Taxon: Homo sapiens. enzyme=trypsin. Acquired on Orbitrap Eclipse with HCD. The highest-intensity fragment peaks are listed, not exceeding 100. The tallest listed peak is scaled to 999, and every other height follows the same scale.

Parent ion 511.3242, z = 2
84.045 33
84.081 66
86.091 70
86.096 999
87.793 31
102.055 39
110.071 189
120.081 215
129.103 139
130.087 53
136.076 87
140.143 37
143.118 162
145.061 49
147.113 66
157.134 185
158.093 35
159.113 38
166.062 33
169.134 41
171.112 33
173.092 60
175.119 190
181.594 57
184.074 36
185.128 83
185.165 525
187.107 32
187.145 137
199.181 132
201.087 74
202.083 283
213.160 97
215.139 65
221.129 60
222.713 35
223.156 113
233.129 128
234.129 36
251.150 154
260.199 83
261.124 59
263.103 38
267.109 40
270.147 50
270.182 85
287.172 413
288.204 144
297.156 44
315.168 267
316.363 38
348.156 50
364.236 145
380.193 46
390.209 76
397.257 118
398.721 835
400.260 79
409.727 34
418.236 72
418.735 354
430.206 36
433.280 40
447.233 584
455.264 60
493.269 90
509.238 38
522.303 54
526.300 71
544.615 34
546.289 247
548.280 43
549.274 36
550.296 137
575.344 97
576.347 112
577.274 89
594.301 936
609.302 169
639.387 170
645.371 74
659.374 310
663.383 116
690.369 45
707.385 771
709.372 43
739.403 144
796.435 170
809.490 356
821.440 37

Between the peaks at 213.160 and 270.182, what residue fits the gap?
The gap amounts to 57.022; the matching residue is glycine (G) at residue mass 57.021.

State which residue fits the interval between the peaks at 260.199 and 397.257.
The interval measures 137.058 and matches histidine (H), residue mass 137.059.

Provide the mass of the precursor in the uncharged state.
Mass (neutral) 1020.634 Da, computed as (m/z − 1.00728) × 2.

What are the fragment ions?
147.11 y1, 260.20 y2, 397.26 y3, 526.30 y4, 639.39 y5, 809.49 y7, 213.16 b2, 270.18 b3, 129.10 y1-H2O, 130.09 y1-NH3, 185.17 a2, 380.19 IEH internal, 84.05 imm(E-H2O), 84.08 imm(K-NH3), 86.10 imm(L/I), 102.06 imm(E), 110.07 imm(H)

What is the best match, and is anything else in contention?
VIGIIEHLK
Conf.: near certain
Probably co-isolated: LLHIEELR (2+), giving 175.12 y1, 288.20 y2, 364.24 b3, 546.29 y4, 659.37 y5, 796.44 y6